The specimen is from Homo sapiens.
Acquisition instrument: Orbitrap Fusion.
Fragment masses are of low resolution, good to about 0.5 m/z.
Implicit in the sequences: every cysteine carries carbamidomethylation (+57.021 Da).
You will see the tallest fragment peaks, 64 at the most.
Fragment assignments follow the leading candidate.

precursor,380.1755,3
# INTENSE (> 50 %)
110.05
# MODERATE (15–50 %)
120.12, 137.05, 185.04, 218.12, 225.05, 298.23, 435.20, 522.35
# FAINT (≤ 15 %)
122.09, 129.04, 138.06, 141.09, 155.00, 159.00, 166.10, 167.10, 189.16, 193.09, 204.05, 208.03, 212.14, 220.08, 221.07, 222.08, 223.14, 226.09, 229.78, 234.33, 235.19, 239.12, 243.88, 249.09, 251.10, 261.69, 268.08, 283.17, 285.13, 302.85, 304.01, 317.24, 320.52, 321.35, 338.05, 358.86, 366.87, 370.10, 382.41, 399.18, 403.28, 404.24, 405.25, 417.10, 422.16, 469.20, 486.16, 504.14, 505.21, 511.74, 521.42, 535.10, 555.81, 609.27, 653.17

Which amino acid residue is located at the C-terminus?
Arginine (R).

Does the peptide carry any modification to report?
Yes, it has oxidation on M2 and a heavy SILAC label on R9.

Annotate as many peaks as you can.
185.04: y1
298.23: y2
435.20: y3
218.12: y3++
522.35: y4
261.69: y4++
285.13: b2
399.18: b3
486.16: b4
243.88: b4++
167.10: y1-H2O
110.05: imm H

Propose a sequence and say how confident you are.
HM(ox)NSMSHLR(+10) [0.99]

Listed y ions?
y1, y2, y3 and y4.

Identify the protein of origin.
Inner nuclear membrane protein Man1 (LEMD3, Q9Y2U8), residues 891 to 899.

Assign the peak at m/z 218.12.
m/z 218.12 represents y3++, namely the last 3 residues (HLR), charge 2+.

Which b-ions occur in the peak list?
b2, b3 and b4.